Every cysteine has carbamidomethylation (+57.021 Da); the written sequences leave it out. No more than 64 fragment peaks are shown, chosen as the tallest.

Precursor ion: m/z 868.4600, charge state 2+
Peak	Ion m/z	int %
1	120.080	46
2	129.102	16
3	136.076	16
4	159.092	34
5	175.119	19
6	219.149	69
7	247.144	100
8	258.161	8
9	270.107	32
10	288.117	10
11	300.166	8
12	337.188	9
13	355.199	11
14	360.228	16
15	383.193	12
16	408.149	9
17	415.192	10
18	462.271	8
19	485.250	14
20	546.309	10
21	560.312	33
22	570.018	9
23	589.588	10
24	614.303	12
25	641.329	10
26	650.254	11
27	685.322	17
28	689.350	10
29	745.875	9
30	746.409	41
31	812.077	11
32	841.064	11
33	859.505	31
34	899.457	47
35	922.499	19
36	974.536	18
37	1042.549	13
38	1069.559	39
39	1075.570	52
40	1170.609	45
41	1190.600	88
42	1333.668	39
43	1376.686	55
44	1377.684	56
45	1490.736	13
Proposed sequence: FVLWDTDLSVANSLR
Confidence in the match: probable, 90%
PTMs: none; Chemical formula: C79H122N20O24; Backbone bonds with an ion: 9 of 14; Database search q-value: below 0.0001; Precursor neutral mass: 1734.905 Da; Order not fixed by the main ion series: F1-V2, S9-V10, A11-L14
Labelled peaks:
  247.144 b2
  1190.600 y11
  219.149 a2
  1377.684 y12 iso1
  1376.686 y12
  1075.570 y10
  120.080 imm(F)
  746.409 y7
  159.092 imm(W)
  560.312 y5
  859.505 y8
  175.119 y1
  974.536 y9
  360.228 b3
  546.309 b4

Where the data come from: The origin of the sample is Caenorhabditis elegans. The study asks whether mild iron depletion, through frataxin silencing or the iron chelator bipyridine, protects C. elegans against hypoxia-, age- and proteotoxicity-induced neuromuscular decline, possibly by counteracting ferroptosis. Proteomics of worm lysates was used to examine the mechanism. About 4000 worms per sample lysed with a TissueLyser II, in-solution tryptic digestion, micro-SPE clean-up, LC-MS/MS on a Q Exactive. Conditions of this sample: material: whole worms; extract: tryptic digest of worm lysate. Proteins were subjected to digestion with trypsin. Acquisition was done on Q Exactive.